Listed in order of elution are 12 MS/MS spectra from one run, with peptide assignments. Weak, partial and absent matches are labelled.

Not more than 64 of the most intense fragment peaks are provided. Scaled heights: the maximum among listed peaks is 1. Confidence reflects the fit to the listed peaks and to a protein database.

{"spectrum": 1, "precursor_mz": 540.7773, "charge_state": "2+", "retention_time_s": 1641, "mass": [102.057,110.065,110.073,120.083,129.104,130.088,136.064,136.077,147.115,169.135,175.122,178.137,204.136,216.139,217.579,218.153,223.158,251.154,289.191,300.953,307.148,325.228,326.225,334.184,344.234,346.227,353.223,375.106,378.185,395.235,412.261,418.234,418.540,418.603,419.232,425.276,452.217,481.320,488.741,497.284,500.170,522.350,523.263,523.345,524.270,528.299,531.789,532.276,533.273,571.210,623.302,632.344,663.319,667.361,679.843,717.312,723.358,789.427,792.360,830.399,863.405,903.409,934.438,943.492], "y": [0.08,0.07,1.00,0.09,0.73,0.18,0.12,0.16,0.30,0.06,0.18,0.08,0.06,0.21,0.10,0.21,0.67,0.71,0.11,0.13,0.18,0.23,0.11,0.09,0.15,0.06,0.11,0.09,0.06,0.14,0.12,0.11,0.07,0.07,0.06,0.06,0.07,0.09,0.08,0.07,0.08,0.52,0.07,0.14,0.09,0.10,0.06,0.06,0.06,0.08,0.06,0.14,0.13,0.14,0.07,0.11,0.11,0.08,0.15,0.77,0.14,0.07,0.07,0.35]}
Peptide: HLID[-18.0106]SDEAAK
Conf.: 40%
Lower-ranked matches: HLIDSD[-18.0106]EAAK 25%; HLIDS[-18.0106]DEAAK 20%
Fragment ions under the best match:
imm. E: 102.057
imm. H: 110.073
y(1)-H2O+: 129.104
y(1)-NH3+: 130.088
y(1)+: 147.115
y(2)+: 218.153
a(2)+: 223.158
b(2)+: 251.154
y(3)+: 289.191
b(3)-H2O+: 346.227
y(4)+: 418.234
b(6)+: 663.319
y(7)+: 717.312
b(7)+: 792.360
y(8)+: 830.399
b(8)+: 863.405
b(9)+: 934.438
y(9)+: 943.492

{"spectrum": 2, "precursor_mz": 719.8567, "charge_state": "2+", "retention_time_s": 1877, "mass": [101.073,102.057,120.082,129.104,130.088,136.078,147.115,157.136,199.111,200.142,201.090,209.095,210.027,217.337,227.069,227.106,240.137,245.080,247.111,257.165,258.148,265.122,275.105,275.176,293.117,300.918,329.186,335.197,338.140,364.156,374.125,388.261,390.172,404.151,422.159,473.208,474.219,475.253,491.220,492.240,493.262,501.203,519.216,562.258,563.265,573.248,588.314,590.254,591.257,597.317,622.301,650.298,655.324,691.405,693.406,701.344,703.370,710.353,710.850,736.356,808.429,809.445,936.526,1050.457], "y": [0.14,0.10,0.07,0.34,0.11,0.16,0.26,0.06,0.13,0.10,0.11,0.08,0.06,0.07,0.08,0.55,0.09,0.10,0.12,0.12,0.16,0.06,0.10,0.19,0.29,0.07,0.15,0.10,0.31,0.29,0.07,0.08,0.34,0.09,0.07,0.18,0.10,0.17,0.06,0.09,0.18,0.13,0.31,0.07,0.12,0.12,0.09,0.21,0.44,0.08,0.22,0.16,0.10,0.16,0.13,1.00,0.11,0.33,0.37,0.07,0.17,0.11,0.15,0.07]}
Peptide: EDEQKDGTFLQK picked at isotope +1
Conf.: 99%
From protein: Penicillin-binding protein (BTBSAS_30099, A0A1D2KPS3)
Fragment ions:
imm. Q: 101.073
a(1)+: 102.057
imm. F: 120.082
y(1)-H2O+: 129.104
y(1)-NH3+: 130.088
y(1)+: 147.115
b(2)-H2O+: 227.069
b(2)+: 245.080
y(2)-H2O+: 257.165
y(2)-NH3+: 258.148
y(2)+: 275.176
b(6)-H2O++: 364.156
b(3)+: 374.125
y(3)+: 388.261
y(10)-H2O++: 588.314
y(10)++: 597.317
y(6)+: 693.406
prec-H2O++: 710.353
prec-NH3++: 710.850
y(7)+: 808.429
y(8)+: 936.526
b(9)+: 1050.457

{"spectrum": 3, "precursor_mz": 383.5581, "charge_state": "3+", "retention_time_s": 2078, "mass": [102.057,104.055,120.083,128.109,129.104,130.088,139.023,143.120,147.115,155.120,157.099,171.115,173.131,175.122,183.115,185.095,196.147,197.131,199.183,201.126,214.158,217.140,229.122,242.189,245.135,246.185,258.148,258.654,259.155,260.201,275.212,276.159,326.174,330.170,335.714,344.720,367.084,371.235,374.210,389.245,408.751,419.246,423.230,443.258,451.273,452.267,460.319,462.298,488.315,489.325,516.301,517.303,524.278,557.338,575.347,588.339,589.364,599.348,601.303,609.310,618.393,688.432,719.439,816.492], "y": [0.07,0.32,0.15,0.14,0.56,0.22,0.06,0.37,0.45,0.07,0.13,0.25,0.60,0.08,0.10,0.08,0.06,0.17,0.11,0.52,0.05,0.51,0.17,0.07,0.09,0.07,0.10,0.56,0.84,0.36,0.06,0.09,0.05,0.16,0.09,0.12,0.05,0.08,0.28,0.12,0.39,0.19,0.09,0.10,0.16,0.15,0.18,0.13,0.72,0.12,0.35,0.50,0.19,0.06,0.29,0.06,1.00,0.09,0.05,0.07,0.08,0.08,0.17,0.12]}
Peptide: EFAPIADRVK picked at isotope +3
Conf.: 65%
Fragment ions:
y(4)++: 259.155
y(4)+: 517.303
y(5)+: 588.339

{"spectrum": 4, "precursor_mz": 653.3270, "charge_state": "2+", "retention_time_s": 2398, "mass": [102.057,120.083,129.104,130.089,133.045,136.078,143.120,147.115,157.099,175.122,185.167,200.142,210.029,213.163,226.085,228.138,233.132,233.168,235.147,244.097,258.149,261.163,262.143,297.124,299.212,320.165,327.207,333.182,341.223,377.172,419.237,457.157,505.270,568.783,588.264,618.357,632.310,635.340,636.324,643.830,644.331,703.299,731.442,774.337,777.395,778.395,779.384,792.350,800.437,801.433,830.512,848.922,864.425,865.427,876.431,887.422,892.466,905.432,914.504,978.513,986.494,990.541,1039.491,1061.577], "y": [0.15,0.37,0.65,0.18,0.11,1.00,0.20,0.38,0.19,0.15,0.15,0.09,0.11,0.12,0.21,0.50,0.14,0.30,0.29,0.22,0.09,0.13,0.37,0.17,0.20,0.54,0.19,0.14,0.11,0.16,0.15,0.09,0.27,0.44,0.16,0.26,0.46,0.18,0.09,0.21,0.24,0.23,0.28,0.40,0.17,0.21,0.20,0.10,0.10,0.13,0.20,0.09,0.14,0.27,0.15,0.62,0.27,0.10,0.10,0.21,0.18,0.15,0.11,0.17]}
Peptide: GVYVLADS[-18.0106]GEGEK
Conf.: 45%
Lower-ranked matches: GVYVLADSGE[-18.0106]GEK 35%; GVYVLAD[-18.0106]SGEGEK 5%
From protein: Enolase (eno, A0A1D2K5L8)
Fragment ions under the best match:
imm. E: 102.057
a(2)+: 129.104
y(1)-NH3+: 130.089
imm. Y: 136.078
y(1)+: 147.115
b(2)+: 157.099
int GEG-H2O: 226.085
int GEG: 244.097
y(2)-H2O+: 258.149
b(3)+: 320.165
y(3)+: 333.182
b(4)+: 419.237
y(7)+: 703.299
y(8)+: 774.337
y(9)+: 887.422
y(10)+: 986.494

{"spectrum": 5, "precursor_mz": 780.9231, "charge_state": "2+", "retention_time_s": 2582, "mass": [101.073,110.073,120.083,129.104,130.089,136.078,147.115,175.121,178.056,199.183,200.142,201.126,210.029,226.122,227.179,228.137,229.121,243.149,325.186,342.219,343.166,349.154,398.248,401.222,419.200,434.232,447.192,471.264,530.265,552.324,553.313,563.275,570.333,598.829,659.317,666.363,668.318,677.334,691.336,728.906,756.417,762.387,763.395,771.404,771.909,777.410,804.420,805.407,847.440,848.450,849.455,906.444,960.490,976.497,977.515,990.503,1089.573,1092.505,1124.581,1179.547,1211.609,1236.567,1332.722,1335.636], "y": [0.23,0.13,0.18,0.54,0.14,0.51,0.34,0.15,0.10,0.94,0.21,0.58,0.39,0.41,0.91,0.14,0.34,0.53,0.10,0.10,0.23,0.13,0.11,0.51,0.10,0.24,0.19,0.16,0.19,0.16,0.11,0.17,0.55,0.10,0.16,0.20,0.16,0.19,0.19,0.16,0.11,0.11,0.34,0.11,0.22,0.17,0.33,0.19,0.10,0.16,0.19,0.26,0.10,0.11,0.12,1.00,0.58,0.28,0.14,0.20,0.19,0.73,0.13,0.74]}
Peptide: DINKVWLQEGTEK picked at isotope +1
Conf.: 99%
From protein: 23S rRNA (Guanosine(2251)-2'-O)-methyltransferase RlmB (rlmB, A0A1D2KGZ7)
Fragment ions:
imm. Q: 101.073
y(1)-H2O+: 129.104
y(1)-NH3+: 130.089
y(1)+: 147.115
a(2)+: 201.126
b(2)+: 229.121
int NKV: 342.219
b(3)+: 343.166
y(4)+: 434.232
b(4)+: 471.264
b(5)-H2O+: 552.324
y(5)+: 563.275
b(5)+: 570.333
y(11)++: 666.363
y(6)+: 691.336
b(6)+: 756.417
prec-NH3++: 771.909
y(7)+: 804.420
y(8)+: 990.503
y(9)+: 1089.573

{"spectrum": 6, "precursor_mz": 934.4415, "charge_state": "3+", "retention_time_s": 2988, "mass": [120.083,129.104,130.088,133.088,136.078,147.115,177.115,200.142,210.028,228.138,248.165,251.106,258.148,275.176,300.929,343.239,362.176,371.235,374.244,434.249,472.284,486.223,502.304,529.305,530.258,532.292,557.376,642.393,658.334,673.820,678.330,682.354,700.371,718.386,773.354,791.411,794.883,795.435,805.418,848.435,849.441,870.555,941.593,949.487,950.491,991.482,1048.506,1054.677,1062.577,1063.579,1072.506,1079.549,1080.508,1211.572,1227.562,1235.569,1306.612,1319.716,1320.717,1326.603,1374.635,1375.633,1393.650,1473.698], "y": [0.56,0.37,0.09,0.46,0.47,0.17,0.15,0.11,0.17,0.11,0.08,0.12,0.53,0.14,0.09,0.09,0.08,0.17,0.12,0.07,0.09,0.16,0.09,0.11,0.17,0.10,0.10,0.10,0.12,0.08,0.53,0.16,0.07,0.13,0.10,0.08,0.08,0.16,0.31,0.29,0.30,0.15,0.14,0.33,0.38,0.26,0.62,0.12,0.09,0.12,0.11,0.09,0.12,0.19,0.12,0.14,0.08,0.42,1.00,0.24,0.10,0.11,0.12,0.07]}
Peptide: IKEGETSYGDFFVDYGGESSEQVQK picked at isotope +2
Conf.: 99%
From protein: Histidine phosphatase family protein (BTBSAS_20032, A0A1D2LYI1)
Fragment ions:
imm. F: 120.083
y(1)-H2O+: 129.104
y(1)-NH3+: 130.088
imm. Y: 136.078
y(1)+: 147.115
b(3)-H2O++: 177.115
y(2)-NH3+: 258.148
y(2)+: 275.176
a(3)+: 343.239
int FVD: 362.176
b(3)+: 371.235
y(3)+: 374.244
y(4)+: 502.304
y(6)-H2O+: 700.371
y(6)+: 718.386
b(14)++: 794.883
y(7)+: 805.418
y(9)+: 991.482
y(10)+: 1048.506
b(10)+: 1080.508
y(11)+: 1211.572
b(11)+: 1227.562
y(12)+: 1326.603
b(12)+: 1374.635
b(12)+ iso1: 1375.633
b(13)+: 1473.698

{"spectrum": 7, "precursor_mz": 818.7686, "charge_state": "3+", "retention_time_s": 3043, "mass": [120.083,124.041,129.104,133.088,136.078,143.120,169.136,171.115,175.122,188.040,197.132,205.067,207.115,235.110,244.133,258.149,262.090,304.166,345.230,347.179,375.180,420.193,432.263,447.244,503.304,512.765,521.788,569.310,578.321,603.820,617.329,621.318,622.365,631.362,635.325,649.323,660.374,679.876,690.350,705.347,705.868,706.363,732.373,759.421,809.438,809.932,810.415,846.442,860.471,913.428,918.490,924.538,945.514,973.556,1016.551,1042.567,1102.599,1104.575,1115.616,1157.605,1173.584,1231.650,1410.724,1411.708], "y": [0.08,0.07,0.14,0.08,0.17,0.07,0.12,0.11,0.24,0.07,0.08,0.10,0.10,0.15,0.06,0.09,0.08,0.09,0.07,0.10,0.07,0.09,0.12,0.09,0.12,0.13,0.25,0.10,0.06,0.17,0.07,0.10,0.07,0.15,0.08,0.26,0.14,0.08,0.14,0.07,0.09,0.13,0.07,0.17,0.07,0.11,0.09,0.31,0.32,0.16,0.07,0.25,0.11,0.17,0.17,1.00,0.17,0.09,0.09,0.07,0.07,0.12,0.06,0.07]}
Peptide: GM[+15.9949]GIGKPHVMIC[+57.0215]IPVGVTGVEER picked at isotope +2
Conf.: 99%
From protein: Cell shape-determining protein MreB (mreB, A0A1D2KDI7)
Fragment ions:
int GI-CO: 143.120
int PV-CO: 169.136
int GI: 171.115
y(1)+: 175.122
int PV: 197.132
b(2)+: 205.067
int GVT: 258.149
b(3)+: 262.090
y(2)+: 304.166
b(9)++: 447.244
b(10)++: 512.765
y(10)++: 521.788
b(11)++: 569.310
int PHVMI: 578.321
b(12)++: 649.323
y(6)+: 690.350
b(13)++: 705.868
y(8)+: 846.442
y(9)+: 945.514
y(10)+: 1042.567
y(21)-H2O++: 1115.616
b(13)+: 1410.724

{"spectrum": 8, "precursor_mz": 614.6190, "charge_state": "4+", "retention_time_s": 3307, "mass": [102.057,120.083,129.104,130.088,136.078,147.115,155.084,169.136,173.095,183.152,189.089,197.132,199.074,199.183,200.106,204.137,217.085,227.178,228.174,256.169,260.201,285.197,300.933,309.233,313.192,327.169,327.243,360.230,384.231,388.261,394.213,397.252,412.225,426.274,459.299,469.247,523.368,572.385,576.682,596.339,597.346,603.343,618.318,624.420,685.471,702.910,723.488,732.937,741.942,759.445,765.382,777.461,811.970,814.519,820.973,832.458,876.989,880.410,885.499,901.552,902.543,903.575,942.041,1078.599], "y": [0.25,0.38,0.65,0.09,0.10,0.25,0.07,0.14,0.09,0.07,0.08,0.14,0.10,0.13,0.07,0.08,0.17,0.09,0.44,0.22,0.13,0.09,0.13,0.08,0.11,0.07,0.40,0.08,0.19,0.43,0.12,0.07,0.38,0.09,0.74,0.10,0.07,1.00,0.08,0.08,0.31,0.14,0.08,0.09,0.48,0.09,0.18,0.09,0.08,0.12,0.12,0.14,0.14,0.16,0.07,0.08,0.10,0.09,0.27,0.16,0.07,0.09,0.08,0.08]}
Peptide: VKVPVTVLTDKGSASASEILAGALK picked at isotope +1
Conf.: 99%
Fragment ions:
imm. E: 102.057
y(1)-H2O+: 129.104
y(1)-NH3+: 130.088
y(1)+: 147.115
int VP-CO: 169.136
int TD-CO: 189.089
int VP: 197.132
int TD-H2O: 199.074
int IL-CO: 199.183
int AGA: 200.106
b(4)-NH3++: 204.137
int TD: 217.085
int IL: 227.178
b(2)+: 228.174
y(2)+: 260.201
b(3)-H2O+: 309.233
int LAGA: 313.192
b(3)+: 327.243
y(4)+: 388.261
int VPVT: 397.252
y(5)+: 459.299
b(5)+: 523.368
y(6)+: 572.385
b(6)+: 624.420
y(7)+: 685.471
b(7)+: 723.488
b(15)-H2O++: 732.937
b(15)++: 741.942
b(16)++: 777.461
b(17)-H2O++: 811.970
y(8)+: 814.519
b(17)++: 820.973
b(18)-NH3++: 876.989
b(18)++: 885.499
y(9)+: 901.552
b(19)++: 942.041

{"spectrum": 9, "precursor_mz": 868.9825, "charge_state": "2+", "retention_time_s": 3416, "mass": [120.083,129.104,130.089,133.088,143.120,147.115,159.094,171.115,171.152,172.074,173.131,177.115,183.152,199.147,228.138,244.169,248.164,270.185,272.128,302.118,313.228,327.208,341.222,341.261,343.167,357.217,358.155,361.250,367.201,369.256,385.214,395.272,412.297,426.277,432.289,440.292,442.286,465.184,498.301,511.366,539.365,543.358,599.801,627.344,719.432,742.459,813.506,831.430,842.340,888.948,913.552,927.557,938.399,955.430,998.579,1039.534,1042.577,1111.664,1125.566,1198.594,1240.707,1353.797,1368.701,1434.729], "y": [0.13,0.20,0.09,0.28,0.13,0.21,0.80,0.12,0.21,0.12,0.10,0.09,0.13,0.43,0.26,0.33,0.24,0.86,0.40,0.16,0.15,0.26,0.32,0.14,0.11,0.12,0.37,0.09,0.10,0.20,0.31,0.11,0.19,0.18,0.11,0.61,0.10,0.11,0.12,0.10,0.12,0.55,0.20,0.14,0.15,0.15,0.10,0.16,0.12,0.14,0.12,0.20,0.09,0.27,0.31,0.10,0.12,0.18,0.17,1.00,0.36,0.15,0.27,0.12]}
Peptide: VVAVGLPSD[-18.0106]SMDLNIPK
Conf.: 10%
Lower-ranked matches: VVAVGLPSDSMD[-18.0106]LNIPK 10%; VVAVGLPS[-18.0106]DSMDLNIPK 5%; VVAVGLPSDS[-18.0106]MDLNIPK 5%
Fragment ions under the best match:
y(1)-H2O+: 129.104
y(1)-NH3+: 130.089
y(1)+: 147.115
a(2)+: 171.152
b(2)+: 199.147
int AVG: 228.138
y(2)+: 244.169
b(3)+: 270.185
int VAVG: 327.208
int LNI: 341.222
a(4)+: 341.261
int DLN: 343.167
b(4)+: 369.256
b(5)+: 426.277
a(6)+: 511.366
b(6)+: 539.365
y(11)++: 599.801
y(11)+: 1198.594
y(13)+: 1368.701

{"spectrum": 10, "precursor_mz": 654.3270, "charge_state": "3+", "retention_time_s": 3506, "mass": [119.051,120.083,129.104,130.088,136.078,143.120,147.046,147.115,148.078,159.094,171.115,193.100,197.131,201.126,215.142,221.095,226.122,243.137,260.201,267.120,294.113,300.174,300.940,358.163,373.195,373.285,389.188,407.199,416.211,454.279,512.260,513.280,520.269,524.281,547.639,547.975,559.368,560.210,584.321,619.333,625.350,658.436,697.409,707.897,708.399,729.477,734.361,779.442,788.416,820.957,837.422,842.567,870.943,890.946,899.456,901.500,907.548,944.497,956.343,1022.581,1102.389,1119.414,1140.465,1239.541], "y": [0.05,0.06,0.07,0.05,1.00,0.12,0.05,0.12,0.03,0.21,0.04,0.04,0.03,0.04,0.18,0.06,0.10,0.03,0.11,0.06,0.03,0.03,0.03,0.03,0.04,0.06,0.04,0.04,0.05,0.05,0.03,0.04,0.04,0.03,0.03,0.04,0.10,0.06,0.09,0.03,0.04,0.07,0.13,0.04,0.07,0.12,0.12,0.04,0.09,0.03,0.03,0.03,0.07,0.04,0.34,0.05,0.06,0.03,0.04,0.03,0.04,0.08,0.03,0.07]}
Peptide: YGN[-17.0265]NDDRADDIAVWLLK
Conf.: 35%
Lower-ranked matches: YGNN[-17.0265]DDRADDIAVWLLK 35%
Fragment ions under the best match:
y(1)-H2O+: 129.104
y(1)-NH3+: 130.088
imm. Y: 136.078
int AV-CO: 143.120
y(1)+: 147.115
imm. W: 159.094
int AV: 171.115
a(2)+: 193.100
b(2)+: 221.095
y(2)+: 260.201
int WL: 300.174
y(3)+: 373.285
y(4)+: 559.368
b(10)++: 560.210
y(5)+: 658.436
y(12)++: 707.897
y(12)++ iso1: 708.399
y(6)+: 729.477
y(7)+: 842.567
y(15)++: 870.943
y(16)-NH3++: 890.946
y(16)++: 899.456
b(10)-NH3+: 1102.389
b(10)+: 1119.414

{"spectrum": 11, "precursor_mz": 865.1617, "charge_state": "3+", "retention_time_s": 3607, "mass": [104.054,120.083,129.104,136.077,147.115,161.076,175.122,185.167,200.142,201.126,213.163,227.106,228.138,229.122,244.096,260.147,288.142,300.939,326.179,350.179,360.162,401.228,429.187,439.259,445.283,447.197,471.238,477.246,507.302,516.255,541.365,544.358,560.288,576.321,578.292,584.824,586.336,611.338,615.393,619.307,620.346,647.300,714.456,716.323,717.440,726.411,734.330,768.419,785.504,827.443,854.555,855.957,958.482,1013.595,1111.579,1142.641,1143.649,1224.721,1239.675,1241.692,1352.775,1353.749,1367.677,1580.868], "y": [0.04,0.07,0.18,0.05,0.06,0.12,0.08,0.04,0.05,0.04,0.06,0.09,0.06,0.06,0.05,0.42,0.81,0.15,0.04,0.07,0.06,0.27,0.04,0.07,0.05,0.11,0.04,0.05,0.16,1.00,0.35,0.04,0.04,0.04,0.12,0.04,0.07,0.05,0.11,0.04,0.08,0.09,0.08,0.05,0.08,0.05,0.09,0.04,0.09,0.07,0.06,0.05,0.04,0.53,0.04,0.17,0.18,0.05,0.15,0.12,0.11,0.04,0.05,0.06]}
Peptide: KLPESLSLQDGALVEPMAVAVQAVK
Conf.: 90%
From protein: Butanediol dehydrogenase (bdhA, A0A1D2L4Z9)
Fragment ions:
imm. M: 104.054
y(1)-H2O+: 129.104
y(1)+: 147.115
int DGA: 244.096
int VEP: 326.179
int EPMA: 429.187
int LVEP: 439.259
y(4)+: 445.283
y(10)++: 507.302
y(5)+: 544.358
b(11)++: 584.824
b(12)-H2O++: 611.338
y(6)+: 615.393
b(12)++: 620.346
y(7)+: 714.456
b(14)++: 726.411
y(8)+: 785.504
y(10)+: 1013.595
y(11)+: 1142.641
y(11)+ iso1: 1143.649
b(12)+: 1239.675
y(12)+: 1241.692
b(13)+: 1352.775
b(15)+: 1580.868

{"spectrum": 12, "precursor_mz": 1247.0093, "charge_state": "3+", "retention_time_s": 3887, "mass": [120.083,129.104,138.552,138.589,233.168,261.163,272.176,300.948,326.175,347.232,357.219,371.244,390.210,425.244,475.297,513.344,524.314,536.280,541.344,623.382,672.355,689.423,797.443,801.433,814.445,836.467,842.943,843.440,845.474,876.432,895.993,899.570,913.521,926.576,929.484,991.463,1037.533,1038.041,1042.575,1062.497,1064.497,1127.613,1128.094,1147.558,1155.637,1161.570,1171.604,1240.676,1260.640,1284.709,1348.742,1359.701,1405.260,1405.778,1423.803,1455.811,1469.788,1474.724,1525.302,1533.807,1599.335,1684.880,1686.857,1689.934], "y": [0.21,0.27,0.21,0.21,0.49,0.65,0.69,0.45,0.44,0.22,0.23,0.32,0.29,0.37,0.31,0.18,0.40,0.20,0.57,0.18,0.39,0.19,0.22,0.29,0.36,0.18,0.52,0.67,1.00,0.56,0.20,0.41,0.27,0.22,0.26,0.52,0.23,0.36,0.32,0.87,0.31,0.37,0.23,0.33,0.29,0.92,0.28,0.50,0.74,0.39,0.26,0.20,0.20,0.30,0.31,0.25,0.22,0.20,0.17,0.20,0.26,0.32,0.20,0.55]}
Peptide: KLDAIMEQLESGLGFTTLTPHGGALEEPITIQSIK picked at isotope +1
Conf.: 90%
From protein: DNA-directed RNA polymerase subunit beta (rpoB, A0A1D2JV75)
Fragment ions:
imm. F: 120.083
y(1)-H2O+: 129.104
y(3)+: 347.232
b(3)+: 357.219
y(4)+: 475.297
a(5)+: 513.344
b(5)-NH3+: 524.314
b(5)+: 541.344
y(6)+: 689.423
b(7)+: 801.433
y(16)-H2O++: 836.467
y(16)++: 845.474
y(17)++: 895.993
y(8)+: 899.570
b(8)+: 929.484
b(9)+: 1042.575
y(22)++: 1155.637
b(10)+: 1171.604
y(24)++: 1240.676
y(26)++: 1348.742
y(27)++: 1405.260
y(14)+: 1455.811
b(29)++: 1525.302
y(29)++: 1533.807
y(30)++: 1599.335
y(16)+: 1689.934

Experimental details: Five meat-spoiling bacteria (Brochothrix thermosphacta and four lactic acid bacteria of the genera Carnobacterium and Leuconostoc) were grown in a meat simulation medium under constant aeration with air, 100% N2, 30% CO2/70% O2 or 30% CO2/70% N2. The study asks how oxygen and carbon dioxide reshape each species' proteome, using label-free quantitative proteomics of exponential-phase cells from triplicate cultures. Experimental condition: material: bacterial cells; medium: meat simulation medium; time: exponential growth phase. Digestion: trypsin. Mass spectrometer Q Exactive HF-X, fragmentation HCD.